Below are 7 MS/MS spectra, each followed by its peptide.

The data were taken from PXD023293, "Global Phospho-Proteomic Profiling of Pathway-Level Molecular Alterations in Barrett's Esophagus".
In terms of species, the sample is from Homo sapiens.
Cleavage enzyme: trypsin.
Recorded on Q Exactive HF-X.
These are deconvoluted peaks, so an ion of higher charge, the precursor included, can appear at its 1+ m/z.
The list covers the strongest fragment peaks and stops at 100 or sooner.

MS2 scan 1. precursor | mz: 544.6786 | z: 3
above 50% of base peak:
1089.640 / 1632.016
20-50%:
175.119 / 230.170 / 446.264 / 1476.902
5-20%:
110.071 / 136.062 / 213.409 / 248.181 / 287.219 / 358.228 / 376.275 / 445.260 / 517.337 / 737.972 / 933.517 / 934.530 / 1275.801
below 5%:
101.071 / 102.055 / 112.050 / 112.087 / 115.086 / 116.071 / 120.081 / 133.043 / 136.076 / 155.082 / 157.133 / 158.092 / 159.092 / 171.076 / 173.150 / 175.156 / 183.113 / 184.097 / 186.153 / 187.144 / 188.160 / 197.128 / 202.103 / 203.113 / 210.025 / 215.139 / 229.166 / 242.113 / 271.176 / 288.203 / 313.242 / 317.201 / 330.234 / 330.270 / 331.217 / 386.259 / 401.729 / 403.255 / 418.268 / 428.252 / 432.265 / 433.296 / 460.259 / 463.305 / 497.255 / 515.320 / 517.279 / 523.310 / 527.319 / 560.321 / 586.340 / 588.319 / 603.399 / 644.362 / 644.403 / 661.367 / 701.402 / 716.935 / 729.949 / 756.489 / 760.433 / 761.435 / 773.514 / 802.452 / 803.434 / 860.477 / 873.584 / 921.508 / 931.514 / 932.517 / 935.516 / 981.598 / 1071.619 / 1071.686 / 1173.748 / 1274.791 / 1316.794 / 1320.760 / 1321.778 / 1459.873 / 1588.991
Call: [TMT6plex]-QTTTVVAGIK[TMT6plex]R - 90%
PTMs: a TMT 6/10/11-plex tag on the N-terminus and a TMT 6/10/11-plex tag on K10
Elemental formula: C66[13C]8H132N18[15N]2O20
Bonds covered: 7 of 10
Fragment ions: 101.071 (imm(Q)), 112.087 (imm(R-NH3)), 158.092 (y1-NH3), 175.119 (y1), 230.170 (whole tag), 330.234 (a1), 358.228 (b1), 560.321 (b3), 661.367 (b4), 756.489 (y5-NH3), 760.433 (b5), 773.514 (y5), 1173.748 (y9), 1274.791 (y10), 1632.016 (p)

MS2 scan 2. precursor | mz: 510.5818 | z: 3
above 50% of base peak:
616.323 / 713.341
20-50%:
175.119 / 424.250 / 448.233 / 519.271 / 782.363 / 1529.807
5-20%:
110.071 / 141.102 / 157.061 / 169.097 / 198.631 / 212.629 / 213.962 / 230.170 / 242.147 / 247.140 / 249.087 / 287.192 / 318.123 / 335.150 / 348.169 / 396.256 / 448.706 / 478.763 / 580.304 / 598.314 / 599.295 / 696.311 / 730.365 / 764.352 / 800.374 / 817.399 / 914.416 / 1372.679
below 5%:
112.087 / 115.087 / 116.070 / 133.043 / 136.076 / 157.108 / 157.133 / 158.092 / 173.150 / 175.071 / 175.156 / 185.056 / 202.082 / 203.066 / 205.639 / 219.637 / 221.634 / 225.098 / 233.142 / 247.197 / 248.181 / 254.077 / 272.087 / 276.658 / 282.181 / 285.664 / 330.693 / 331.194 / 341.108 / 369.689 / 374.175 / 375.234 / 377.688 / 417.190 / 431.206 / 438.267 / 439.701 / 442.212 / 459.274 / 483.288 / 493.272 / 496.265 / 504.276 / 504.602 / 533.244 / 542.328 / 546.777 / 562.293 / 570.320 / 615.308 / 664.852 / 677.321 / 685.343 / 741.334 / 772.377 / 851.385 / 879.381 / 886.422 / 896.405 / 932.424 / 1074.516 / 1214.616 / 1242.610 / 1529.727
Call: [TMT6plex]-GHSSDSNPAIC[Carbamidomethyl]R - 99%
PTMs: a TMT 6/10/11-plex tag on the N-terminus and carbamidomethylation on C11
Elemental formula: C58[13C]4H101N20[15N]O22S
Bonds covered: 10 of 11
Fragment ions: 110.071 (imm(H)), 112.087 (imm(R-NH3)), 133.043 (imm(C(cam))), 141.102 (int PA-CO), 157.061 (int SS-H2O), 157.108 (y1-H2O), 158.092 (y1-NH3), 169.097 (int PA), 175.071 (int SS), 175.119 (y1), 185.056 (int SD-H2O), 202.082 (int SN), 203.066 (int SD), 212.629 (b2++), 225.098 (int HS), 230.170 (whole tag), 247.140 (b3-H2O++), 282.181 (int PAI), 287.192 (b1), 318.123 (y2-NH3), 335.150 (y2), 348.169 (b5-H2O++), 396.256 (a2), 424.250 (b2), 431.206 (y3-NH3), 442.212 (int PAIC[Carbamidomethyl]), 448.233 (y3), 448.706 (b7-H2O++), 483.288 (a3), 493.272 (b3-H2O), 519.271 (y4), 533.244 (b9-NH3++), 570.320 (a4), 580.304 (b4-H2O), 598.314 (b4), 599.295 (y5-NH3), 616.323 (y5), 685.343 (a5), 713.341 (b5), 730.365 (y6), 772.377 (a6), 782.363 (b6-H2O), 800.374 (b6), 817.399 (y7), 886.422 (a7), 896.405 (b7-H2O), 914.416 (b7), 932.424 (y8), 1529.727 (p)

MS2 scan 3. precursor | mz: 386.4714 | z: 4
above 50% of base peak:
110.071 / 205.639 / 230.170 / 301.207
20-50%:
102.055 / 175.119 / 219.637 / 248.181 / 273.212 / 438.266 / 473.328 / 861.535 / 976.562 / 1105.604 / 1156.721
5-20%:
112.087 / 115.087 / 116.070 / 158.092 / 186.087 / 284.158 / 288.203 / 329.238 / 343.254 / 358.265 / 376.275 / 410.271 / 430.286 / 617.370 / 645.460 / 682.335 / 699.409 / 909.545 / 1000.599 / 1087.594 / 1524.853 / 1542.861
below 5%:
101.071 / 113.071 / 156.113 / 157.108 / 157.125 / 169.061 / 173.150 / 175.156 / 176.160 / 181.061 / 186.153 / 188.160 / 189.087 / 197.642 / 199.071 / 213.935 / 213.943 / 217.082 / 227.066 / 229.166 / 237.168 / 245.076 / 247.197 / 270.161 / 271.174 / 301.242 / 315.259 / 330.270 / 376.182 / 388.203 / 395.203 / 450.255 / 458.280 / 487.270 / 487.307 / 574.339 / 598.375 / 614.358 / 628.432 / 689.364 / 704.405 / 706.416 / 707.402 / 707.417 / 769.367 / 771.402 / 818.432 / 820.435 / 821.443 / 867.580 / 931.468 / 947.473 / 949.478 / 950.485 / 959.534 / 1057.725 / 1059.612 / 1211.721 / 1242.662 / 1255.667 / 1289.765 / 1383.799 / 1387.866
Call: [TMT6plex]-AHEDSEK[TMT6plex]LR - 99%
PTMs: a TMT 6/10/11-plex tag on the N-terminus and a TMT 6/10/11-plex tag on K7
Elemental formula: C60[13C]8H113N17[15N]2O21
Bonds covered: 8 of 8
Fragment ions: 102.055 (imm(E)), 110.071 (imm(H)), 112.087 (imm(R-NH3)), 157.108 (y1-H2O), 158.092 (y1-NH3), 175.119 (y1), 189.087 (int SE-CO), 199.071 (int SE-H2O), 217.082 (int SE), 219.637 (b2++), 227.066 (int ED-H2O), 230.170 (whole tag), 245.076 (int ED), 271.174 (y2-NH3), 273.212 (a1), 284.158 (b3++), 288.203 (y2), 301.207 (b1), 376.182 (b5-H2O++), 410.271 (a2), 438.266 (b2), 487.307 (int EK[TMT6plex]), 574.339 (int SEK[TMT6plex]), 628.432 (y3-NH3), 645.460 (y3), 682.335 (b4), 689.364 (int DSEK[TMT6plex]), 769.367 (b5), 861.535 (y5), 959.534 (y6-NH3), 976.562 (y6), 1087.594 (y7-H2O), 1105.604 (y7), 1242.662 (y8), 1255.667 (b7), 1542.861 (p)

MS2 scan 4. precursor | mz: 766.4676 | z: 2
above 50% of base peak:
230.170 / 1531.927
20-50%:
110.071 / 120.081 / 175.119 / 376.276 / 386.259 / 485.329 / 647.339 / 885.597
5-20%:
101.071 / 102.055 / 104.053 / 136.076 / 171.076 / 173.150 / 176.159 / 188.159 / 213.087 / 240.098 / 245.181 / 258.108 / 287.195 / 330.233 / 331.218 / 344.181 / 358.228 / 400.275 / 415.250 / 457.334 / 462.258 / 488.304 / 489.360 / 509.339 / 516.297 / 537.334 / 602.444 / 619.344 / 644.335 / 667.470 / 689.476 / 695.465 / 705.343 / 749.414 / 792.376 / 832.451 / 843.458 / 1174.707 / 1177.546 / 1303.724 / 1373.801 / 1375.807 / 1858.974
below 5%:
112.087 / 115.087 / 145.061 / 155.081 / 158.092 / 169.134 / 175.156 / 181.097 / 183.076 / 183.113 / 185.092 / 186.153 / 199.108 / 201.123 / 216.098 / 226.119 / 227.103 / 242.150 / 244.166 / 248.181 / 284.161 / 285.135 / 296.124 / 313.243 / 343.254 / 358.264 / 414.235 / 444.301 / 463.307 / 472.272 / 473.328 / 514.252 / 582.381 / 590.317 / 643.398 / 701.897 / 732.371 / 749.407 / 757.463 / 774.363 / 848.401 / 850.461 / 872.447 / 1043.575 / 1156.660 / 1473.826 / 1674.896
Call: [TMT6plex]-QGTMPVSLLK[TMT6plex] - 99%
PTMs: a TMT 6/10/11-plex tag on the N-terminus and a TMT 6/10/11-plex tag on K10
Elemental formula: C63[13C]8H124N14[15N]2O18S
Bonds covered: 8 of 9
Fragment ions: 101.071 (imm(Q)), 104.053 (imm(M)), 230.170 (whole tag), 284.161 (int PVS), 330.233 (a1), 358.228 (b1), 358.264 (y1-H2O), 376.276 (y1), 386.259 (y5-NH3++), 415.250 (b2), 488.304 (a3), 489.360 (y2), 516.297 (b3), 602.444 (y3), 619.344 (a4), 647.339 (b4), 689.476 (y4), 757.463 (p-H2O++), 843.458 (b6), 885.597 (y6), 1043.575 (b8), 1156.660 (b9), 1174.707 (y9), 1531.927 (p)

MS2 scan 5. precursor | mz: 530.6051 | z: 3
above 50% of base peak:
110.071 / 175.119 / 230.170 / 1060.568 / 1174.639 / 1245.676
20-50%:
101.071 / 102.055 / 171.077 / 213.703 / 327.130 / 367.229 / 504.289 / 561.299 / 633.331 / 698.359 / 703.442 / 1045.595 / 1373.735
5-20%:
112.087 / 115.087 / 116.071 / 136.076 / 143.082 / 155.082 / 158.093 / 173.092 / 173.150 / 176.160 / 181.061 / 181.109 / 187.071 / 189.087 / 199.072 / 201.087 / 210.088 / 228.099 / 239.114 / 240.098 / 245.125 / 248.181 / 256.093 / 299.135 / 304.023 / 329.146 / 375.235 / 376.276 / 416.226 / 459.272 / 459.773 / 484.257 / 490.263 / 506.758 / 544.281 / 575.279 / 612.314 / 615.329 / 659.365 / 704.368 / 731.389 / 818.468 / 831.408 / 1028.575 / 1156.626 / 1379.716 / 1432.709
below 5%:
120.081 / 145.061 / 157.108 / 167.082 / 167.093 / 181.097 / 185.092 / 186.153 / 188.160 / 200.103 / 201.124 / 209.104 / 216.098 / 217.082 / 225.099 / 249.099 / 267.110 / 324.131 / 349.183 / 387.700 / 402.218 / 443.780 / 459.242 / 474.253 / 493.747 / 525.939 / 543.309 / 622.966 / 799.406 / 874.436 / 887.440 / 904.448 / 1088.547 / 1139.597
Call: [TMT6plex]-HHEASTHADISR - 99%
PTMs: a TMT 6/10/11-plex tag on the N-terminus
Elemental formula: C63[13C]4H105N22[15N]O22
Bonds covered: 10 of 11
Fragment ions: 102.055 (imm(E)), 110.071 (imm(H)), 112.087 (imm(R-NH3)), 157.108 (y1-H2O), 158.093 (y1-NH3), 175.119 (y1), 230.170 (whole tag), 245.125 (y2-NH3), 324.131 (int HAD), 367.229 (b1), 375.235 (y3), 490.263 (y4), 504.289 (b2), 561.299 (y5), 633.331 (b3), 698.359 (y6), 704.368 (b4), 799.406 (y7), 874.436 (b6-H2O)

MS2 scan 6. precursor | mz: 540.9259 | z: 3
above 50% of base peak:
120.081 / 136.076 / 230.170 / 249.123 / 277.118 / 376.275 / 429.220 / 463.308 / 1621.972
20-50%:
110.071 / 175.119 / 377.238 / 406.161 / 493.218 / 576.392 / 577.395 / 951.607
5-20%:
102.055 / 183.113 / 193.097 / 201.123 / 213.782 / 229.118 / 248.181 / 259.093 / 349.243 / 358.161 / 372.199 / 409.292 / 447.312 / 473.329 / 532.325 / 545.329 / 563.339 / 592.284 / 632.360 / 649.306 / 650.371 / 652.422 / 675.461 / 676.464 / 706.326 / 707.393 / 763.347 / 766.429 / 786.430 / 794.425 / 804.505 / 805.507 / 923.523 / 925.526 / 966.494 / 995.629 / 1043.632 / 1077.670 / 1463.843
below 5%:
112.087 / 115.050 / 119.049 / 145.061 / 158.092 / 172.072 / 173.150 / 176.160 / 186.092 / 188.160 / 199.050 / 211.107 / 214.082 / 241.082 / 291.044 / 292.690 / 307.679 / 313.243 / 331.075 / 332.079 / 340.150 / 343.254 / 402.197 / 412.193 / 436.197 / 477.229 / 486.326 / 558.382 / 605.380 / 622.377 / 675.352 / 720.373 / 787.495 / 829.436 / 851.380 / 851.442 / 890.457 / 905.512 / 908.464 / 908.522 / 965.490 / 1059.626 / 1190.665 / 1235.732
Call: [TMT6plex]-FVSSGSGGGYGGGM[Oxidation]R - 99%
PTMs: a TMT 6/10/11-plex tag on the N-terminus and oxidation on M14
Elemental formula: C65[13C]4H106N19[15N]O23S
Bonds covered: 11 of 14
Fragment ions: 112.087 (imm(R-NH3)), 120.081 (imm(F)), 136.076 (imm(Y)), 158.092 (y1-NH3), 172.072 (int GGG), 175.119 (y1), 230.170 (whole tag), 349.243 (a1), 372.199 (y4-CH4SO), 377.238 (b1), 429.220 (y5-CH4SO), 436.197 (y4), 493.218 (y5), 545.329 (b3-H2O), 563.339 (b3), 592.284 (y6-CH4SO), 622.377 (a4), 632.360 (b4-H2O), 649.306 (y7-CH4SO), 650.371 (b4), 706.326 (y8-CH4SO), 707.393 (b5), 763.347 (y9-CH4SO), 766.429 (a6), 794.425 (b6), 851.442 (b7), 890.457 (b8-H2O), 908.464 (b8), 965.490 (b9)

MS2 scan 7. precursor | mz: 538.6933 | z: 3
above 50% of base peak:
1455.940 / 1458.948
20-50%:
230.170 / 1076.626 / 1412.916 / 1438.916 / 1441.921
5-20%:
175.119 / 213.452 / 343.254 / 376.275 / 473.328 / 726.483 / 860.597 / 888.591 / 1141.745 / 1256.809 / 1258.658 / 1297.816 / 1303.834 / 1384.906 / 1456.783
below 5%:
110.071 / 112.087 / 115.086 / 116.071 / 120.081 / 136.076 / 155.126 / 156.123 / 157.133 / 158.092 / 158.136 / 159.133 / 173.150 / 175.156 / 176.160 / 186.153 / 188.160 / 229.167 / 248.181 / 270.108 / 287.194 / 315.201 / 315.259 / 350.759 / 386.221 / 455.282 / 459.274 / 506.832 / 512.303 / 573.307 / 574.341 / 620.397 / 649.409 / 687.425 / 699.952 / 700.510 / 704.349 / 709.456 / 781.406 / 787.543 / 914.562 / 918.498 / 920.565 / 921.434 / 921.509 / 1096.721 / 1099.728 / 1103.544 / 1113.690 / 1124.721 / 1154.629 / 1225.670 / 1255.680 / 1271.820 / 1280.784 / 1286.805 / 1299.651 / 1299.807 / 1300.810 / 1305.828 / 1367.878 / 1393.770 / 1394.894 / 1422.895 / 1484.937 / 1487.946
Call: [TMT6plex]-LK[TMT6plex]STPRPK[TMT6plex] - 90%
PTMs: a TMT 6/10/11-plex tag on the N-terminus, a TMT 6/10/11-plex tag on K2 and a TMT 6/10/11-plex tag on K8
Elemental formula: C65[13C]12H135N16[15N]3O17
Bonds covered: 6 of 7
Fragment ions: 112.087 (imm(R-NH3)), 230.170 (whole tag), 315.259 (a1), 343.254 (b1), 350.759 (b2++), 376.275 (y1), 473.328 (y2), 700.510 (b2), 709.456 (y4-NH3), 726.483 (y4), 787.543 (b3), 860.597 (a4), 888.591 (b4), 914.562 (y6), 1124.721 (b6-NH3), 1141.745 (b6), 1271.820 (y7)